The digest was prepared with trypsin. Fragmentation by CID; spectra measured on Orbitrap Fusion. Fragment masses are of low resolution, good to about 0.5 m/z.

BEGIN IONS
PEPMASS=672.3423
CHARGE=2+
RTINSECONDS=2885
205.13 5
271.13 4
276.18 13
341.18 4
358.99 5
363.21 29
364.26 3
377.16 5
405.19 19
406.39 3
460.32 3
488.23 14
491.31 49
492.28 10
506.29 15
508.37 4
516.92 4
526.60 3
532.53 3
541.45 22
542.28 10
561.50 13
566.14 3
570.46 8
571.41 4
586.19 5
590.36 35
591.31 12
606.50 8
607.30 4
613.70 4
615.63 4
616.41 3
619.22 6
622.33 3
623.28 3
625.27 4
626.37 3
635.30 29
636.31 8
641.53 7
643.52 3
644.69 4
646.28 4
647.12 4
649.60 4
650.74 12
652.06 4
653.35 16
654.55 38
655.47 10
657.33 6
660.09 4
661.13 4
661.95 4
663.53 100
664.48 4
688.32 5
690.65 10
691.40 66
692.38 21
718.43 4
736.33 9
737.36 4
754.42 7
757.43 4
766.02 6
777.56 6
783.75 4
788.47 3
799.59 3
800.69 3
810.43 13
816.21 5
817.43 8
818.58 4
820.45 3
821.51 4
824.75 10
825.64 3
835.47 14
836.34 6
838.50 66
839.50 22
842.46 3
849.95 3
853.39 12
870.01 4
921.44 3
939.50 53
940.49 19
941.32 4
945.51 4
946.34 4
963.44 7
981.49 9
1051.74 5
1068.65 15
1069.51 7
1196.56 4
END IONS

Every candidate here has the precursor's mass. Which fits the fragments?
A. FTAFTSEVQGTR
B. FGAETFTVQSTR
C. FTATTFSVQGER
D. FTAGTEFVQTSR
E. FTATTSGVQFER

FGAETFTVQSTR, labeled B.

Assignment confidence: near certain, 99%
Fragment ions: 363.21 y3; 491.31 y4; 590.36 y5; 691.40 y6; 838.50 y7; 939.50 y8; 1068.65 y9; 1196.56 y11; 205.13 b2; 405.19 b4; 506.29 b5; 653.35 b6; 754.42 b7; 853.39 b8; 981.49 b9; 820.45 y7-H2O; 821.51 y7-NH3; 921.44 y8-H2O; 561.50 y10-H2O²⁺; 488.23 b5-H2O; 635.30 b6-H2O; 736.33 b7-H2O; 835.47 b8-H2O; 963.44 b9-H2O; 377.16 a4; 276.18 b3 or y2; 663.53 p-H2O²⁺; 364.26 y3 isotope; 492.28 y4 isotope; 591.31 y5 isotope; 636.31 b6-H2O isotope; 692.38 y6 isotope; 737.36 b7-H2O isotope; 836.34 b8-H2O isotope; 839.50 y7 isotope; 940.49 y8 isotope; 1069.51 y9 isotope